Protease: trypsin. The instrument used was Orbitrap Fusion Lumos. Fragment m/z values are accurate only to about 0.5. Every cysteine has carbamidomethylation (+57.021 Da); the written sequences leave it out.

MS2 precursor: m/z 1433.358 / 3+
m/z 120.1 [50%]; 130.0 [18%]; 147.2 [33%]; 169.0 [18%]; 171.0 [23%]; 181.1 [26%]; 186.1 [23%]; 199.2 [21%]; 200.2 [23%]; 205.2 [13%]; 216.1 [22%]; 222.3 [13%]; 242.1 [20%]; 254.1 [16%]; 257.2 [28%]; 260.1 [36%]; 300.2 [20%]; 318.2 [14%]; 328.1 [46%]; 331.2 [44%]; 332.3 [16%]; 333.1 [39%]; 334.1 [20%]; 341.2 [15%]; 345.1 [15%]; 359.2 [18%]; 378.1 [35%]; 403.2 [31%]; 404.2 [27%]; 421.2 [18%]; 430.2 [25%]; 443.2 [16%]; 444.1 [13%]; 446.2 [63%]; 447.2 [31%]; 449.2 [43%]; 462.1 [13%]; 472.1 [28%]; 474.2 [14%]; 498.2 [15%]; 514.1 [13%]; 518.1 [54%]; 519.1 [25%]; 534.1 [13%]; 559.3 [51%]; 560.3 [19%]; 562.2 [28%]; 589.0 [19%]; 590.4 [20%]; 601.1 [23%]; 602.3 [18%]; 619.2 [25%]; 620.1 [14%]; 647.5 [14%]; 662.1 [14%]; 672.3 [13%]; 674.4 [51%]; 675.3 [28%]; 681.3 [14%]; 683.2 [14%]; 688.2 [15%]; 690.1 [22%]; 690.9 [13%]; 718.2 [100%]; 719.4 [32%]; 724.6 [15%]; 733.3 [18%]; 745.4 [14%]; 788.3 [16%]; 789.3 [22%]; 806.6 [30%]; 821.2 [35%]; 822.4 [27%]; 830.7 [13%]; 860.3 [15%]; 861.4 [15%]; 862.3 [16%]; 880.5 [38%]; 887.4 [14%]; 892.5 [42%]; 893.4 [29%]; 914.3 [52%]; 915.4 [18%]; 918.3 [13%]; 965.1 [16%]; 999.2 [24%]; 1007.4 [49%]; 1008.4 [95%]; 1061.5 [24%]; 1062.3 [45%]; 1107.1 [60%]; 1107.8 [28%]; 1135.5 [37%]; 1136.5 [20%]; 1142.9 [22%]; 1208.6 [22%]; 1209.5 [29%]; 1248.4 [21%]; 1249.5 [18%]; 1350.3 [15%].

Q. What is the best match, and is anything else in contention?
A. DFDAIRPVFFSTSQFGQAAPTFGDTSTGTLQDAFDLDALK 0.99

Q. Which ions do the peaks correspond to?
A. 147.2 is y1, 260.1 is y2, 331.2 is y3, 446.2 is y4, 559.3 is y5, 674.4 is y6, 821.2 is y7, 892.5 is y8, 1007.4 is y9, 1135.5 is y10, 1107.1 is y21++, 378.1 is b3, 449.2 is b4, 562.2 is b5, 718.2 is b6, 914.3 is b8, 1061.5 is b9, 1208.6 is b10, 806.6 is b14++, 130.0 is y1-NH3, 242.1 is y2-H2O, 421.2 is a4, 1008.4 is b18++ or y19++, 1142.9 is y22++ or b21++, 120.1 is F immonium, 560.3 is y5 13C, 675.3 is y6 13C, 719.4 is b6 13C, 893.4 is y8 13C, 915.4 is b8 13C, 1136.5 is y10 13C

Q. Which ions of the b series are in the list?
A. b3, b4, b5, b6, b8, b9, b10 and b14.

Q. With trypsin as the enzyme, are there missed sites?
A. The peptide contains none.